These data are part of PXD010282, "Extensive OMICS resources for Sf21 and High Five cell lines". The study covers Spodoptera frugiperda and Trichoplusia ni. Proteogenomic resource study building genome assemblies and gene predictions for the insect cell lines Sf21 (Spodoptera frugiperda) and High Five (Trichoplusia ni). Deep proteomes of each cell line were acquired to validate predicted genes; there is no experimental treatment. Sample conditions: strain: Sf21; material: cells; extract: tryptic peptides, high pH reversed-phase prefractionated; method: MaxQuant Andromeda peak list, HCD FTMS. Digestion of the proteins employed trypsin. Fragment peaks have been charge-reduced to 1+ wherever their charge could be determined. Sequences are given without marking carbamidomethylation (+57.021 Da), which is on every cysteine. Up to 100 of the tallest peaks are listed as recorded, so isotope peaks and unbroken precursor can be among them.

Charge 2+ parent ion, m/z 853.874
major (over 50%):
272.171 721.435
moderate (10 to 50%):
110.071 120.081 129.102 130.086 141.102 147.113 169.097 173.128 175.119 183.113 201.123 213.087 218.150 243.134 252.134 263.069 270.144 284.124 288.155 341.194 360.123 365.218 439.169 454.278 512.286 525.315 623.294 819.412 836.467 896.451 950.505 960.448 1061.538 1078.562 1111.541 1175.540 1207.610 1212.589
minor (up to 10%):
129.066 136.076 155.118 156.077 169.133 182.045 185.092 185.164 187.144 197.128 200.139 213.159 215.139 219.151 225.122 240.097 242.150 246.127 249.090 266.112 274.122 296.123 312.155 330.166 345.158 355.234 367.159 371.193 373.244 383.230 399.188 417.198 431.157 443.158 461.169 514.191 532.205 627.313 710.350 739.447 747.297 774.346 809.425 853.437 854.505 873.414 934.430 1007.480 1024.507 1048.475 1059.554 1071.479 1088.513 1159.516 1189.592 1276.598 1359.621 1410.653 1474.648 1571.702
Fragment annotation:
- y1, 147.113
- y2, 218.150
- y3, 365.218
- y4, 512.286
- y5, 627.313
- y6, 774.346
- y7, 873.414
- y8, 960.448
- y9, 1088.513
- y10, 1175.540
- b2, 169.097
- b3, 284.124
- b4, 431.157
- b5, 532.205
- b7, 747.297
- y1-H2O, 129.102
- y1-NH3, 130.086
- y2-H2O, 200.139
- y2-NH3, 201.123
- y6-CH4SO, 710.350
- y8-CH4SO, 896.451
- y9-CH4SO, 1024.507
- y9-NH3, 1071.479
- y10-CH4SO, 1111.541
- y11-CH4SO, 1212.589
- y12-CH4SO, 1359.621
- y13-CH4SO, 1474.648
- y14-CH4SO, 1571.702
- b3-H2O, 266.112
- b4-CH4SO, 367.159
- b5-H2O, 514.191
- a2, 141.102
- int(PDM[Oxidation]), 360.123
- int(PDM[Oxidation]T), 461.169
- immonium F, 120.081
- y2 M+1, 219.151
Leading candidate: APDM[Oxidation]TSQSVM[Oxidation]DFFAK 99%
Modified residues: oxidation on M4 and oxidation on M10 | Chemical formula: C73H111N17O26S2 | Matched intensity: 37%